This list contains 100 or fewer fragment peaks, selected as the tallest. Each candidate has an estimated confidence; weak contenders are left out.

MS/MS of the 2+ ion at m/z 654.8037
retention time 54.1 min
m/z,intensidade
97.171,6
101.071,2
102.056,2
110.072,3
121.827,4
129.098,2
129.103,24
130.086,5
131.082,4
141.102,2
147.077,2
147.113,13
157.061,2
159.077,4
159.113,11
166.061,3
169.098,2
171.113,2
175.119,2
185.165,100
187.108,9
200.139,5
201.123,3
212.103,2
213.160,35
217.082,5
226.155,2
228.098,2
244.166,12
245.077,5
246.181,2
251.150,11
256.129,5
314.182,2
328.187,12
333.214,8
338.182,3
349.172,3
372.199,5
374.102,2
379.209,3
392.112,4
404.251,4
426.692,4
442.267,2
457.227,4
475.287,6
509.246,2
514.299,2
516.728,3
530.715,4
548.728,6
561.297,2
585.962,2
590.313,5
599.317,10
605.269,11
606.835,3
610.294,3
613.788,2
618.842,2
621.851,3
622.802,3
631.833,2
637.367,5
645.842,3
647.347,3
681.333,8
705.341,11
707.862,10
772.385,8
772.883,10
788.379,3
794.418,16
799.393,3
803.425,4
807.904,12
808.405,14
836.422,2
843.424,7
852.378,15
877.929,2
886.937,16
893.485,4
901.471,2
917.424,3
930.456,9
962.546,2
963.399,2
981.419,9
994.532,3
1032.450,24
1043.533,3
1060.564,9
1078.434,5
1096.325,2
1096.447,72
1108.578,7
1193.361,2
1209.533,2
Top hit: VIDEM[+15.9949]DDAASVK
P(correct): 0.99
Molecular formula: C53H89N13O23S
Theoretical neutral mass: 1307.5915 Da
Mass error: +1.0 ppm
Matched intensity: 60%
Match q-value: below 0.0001
Neutral mass: 1307.593 Da
Stretches of unproven order: none
Peak labels:
- 102.056: E immonium
- 129.103: y1-H2O
- 130.086: y1-NH3
- 131.082: internal AS-CO
- 147.113: y1
- 159.077: internal AS
- 159.113: internal SV-CO
- 169.098: internal SV-H2O
- 185.165: a2
- 187.108: internal SV
- 213.160: b2
- 217.082: internal DE-CO
- 245.077: internal DE
- 246.181: y2
- 328.187: b3
- 333.214: y3
- 374.102: internal DEM[+15.9949]-H2O
- 392.112: internal DEM[+15.9949]
- 404.251: y4
- 426.692: y8++
- 457.227: b4
- 475.287: y5
- 516.728: y10-CH4SO++
- 548.728: y10++
- 590.313: y6
- 605.269: y11++
- 622.802: prec-CH4SO++
- 705.341: y7
- 788.379: y8-CH4SO
- 852.378: y8
- 917.424: y9-CH4SO
- 981.419: y9
- 1032.450: y10-CH4SO
- 1078.434: y10-H2O
- 1096.447: y10
- 1209.533: y11

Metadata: This one is from Drosophila melanogaster. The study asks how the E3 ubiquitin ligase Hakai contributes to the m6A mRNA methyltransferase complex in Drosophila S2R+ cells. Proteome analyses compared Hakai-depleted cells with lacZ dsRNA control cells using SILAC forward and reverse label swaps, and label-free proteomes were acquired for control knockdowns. Sample details: strain: S2R+; material: cells; genotype: control knockdown (lacZ dsRNA). Enzymatic digestion was performed using trypsin. How were the spectra acquired? On Q Exactive Plus, using HCD.